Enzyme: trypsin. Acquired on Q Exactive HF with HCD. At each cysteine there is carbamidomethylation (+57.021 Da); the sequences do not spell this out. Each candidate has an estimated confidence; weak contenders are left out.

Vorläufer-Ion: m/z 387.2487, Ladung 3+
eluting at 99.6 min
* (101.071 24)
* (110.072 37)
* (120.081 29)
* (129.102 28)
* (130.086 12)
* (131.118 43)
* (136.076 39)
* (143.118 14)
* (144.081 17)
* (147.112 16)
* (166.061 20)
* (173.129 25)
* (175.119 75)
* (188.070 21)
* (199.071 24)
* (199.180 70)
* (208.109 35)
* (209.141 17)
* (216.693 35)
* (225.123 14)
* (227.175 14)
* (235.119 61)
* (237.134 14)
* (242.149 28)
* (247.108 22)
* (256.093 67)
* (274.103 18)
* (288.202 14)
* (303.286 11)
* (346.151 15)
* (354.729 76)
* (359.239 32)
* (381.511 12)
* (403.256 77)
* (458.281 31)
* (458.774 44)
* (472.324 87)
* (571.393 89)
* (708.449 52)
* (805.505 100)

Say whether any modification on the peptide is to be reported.
None to report.

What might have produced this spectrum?
ILQPHVIALR
Confidence: near certain

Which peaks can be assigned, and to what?
m/z 175.119: y1 +R
m/z 288.202: y2 +L
m/z 359.239: y3 +A
m/z 472.324: y4 +I
m/z 571.393: y5 +V
m/z 708.449: y6 +H
m/z 354.729: y6(2+)
m/z 805.505: y7 +P
m/z 403.256: y7(2+)
m/z 227.175: b2 +IL
m/z 458.774: y8-NH3(2+)
m/z 199.180: a2
m/z 209.141: HV-CO internal
m/z 235.119: PH internal
m/z 237.134: HV internal
m/z 242.149: LQ internal
m/z 101.071: imm. Q
m/z 110.072: imm. H

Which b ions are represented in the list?
b2.

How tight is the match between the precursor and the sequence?
The calculated m/z is 387.2485, so the error is +0.5 ppm.